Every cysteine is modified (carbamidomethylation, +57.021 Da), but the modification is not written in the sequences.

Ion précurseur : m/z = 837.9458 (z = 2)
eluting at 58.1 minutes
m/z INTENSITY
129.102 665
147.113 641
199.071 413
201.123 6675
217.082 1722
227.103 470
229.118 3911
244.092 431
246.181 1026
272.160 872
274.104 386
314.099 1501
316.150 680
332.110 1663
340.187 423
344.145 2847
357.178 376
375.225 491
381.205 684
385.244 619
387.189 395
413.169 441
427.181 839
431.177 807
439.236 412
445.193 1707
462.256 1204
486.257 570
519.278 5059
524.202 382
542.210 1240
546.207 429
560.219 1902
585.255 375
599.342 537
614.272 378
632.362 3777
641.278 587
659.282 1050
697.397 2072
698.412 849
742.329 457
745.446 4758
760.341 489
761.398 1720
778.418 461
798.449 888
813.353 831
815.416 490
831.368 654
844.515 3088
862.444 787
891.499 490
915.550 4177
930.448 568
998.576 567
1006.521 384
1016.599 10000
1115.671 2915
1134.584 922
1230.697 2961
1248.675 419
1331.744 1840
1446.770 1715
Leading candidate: DLDTDVTAVLIGSEVK
Confidence in the match: secure
Chemical formula: C72H123N17O28; Calculated monoisotopic mass: 1673.8723 Da; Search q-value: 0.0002; Taxon: Anaerostipes caccae; Residues the ladder does not order: D1-L2
Marked peaks: y1 +K at 147.113, y2 +V at 246.181, y3 +E at 375.225, y4 +S at 462.256, y5 +G at 519.278, y6 +I at 632.362, y7 +L at 745.446, y8 +V at 844.515, y9 +A at 915.550, y10 +T at 1016.599, y11 +V at 1115.671, y12 +D at 1230.697, y13 +T at 1331.744, y14 +D at 1446.770, b2 +DL at 229.118, b3 +D at 344.145, b4 +T at 445.193, b5 +D at 560.219, b6 +V at 659.282, b7 +T at 760.341, b8 +A at 831.368, b9 +V at 930.448, y1-H2O at 129.102, b4-H2O at 427.181, b5-H2O at 542.210, b6-H2O at 641.278, b7-H2O at 742.329, a2 at 201.123, a3 at 316.150, internal DT-H2O at 199.071, internal DT at 217.082, internal VTA at 272.160, internal GSE at 274.104, internal DTD-H2O at 314.099, internal DTD at 332.110, internal TAVL at 385.244, internal DVTA at 387.189, internal DTDV at 431.177

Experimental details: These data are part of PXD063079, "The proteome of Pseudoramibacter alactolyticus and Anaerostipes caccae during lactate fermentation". Species listed for the study: Anaerostipes caccae and Pseudoramibacter alactolyticus. The sample was digested using trypsin. Instrument and fragmentation method: Q Exactive, HCD.